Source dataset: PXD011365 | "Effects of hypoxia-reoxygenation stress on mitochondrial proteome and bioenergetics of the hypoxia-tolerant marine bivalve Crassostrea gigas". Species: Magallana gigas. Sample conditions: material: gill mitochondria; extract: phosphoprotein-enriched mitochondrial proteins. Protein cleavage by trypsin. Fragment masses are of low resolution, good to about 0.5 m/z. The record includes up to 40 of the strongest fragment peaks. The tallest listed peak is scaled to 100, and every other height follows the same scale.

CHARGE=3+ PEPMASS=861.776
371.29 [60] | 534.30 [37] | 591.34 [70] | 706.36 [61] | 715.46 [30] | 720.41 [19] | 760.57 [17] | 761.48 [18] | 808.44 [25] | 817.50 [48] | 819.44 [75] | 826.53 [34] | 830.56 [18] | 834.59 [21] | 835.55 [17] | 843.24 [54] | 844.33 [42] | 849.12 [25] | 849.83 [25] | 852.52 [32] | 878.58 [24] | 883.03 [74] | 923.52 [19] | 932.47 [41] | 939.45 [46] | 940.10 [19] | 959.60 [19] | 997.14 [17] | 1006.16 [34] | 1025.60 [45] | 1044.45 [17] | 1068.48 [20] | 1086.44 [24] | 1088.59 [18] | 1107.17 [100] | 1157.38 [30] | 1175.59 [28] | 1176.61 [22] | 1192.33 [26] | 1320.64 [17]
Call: TVDWALGETIAYMSLLIDGYPVR
P(correct): 0.99
Could also be: none close
Mods: none
Elemental formula: C119H183N27O35S
Share of listed intensity explained: 63%
Neutral mass: 2582.306 Da
Order taken from the database: T1-V2, D3-A5, L6-I10, A11-Y12, M13-L15, P21-R23
Identified fragments:
371.29 [60] <y3+> | 534.30 [37] <y4+> | 591.34 [70] <y5+> | 706.36 [61] <y6+> | 715.46 [30] <a7+> | 720.41 [19] <unassigned> | 760.57 [17] <unassigned> | 761.48 [18] <unassigned> | 808.44 [25] <unassigned> | 817.50 [48] <b15-H2O++> | 819.44 [75] <y7+> | 826.53 [34] <b15++> | 830.56 [18] <unassigned> | 834.59 [21] <unassigned> | 835.55 [17] <unassigned> | 843.24 [54] <unassigned> | 844.33 [42] <unassigned> | 849.12 [25] <unassigned> | 849.83 [25] <unassigned> | 852.52 [32] <unassigned> | 878.58 [24] <unassigned> | 883.03 [74] <b16++> | 923.52 [19] <unassigned> | 932.47 [41] <y8+> | 939.45 [46] <b17++> | 940.10 [19] <unassigned> | 959.60 [19] <unassigned> | 997.14 [17] <b18++ or y18-H2O++> | 1006.16 [34] <y18++> | 1025.60 [45] <b19++> | 1044.45 [17] <unassigned> | 1068.48 [20] <b10-H2O+> | 1086.44 [24] <b10+> | 1088.59 [18] <unassigned> | 1107.17 [100] <b20++> | 1157.38 [30] <unassigned> | 1175.59 [28] <unassigned> | 1176.61 [22] <unassigned> | 1192.33 [26] <y21++> | 1320.64 [17] <b12+>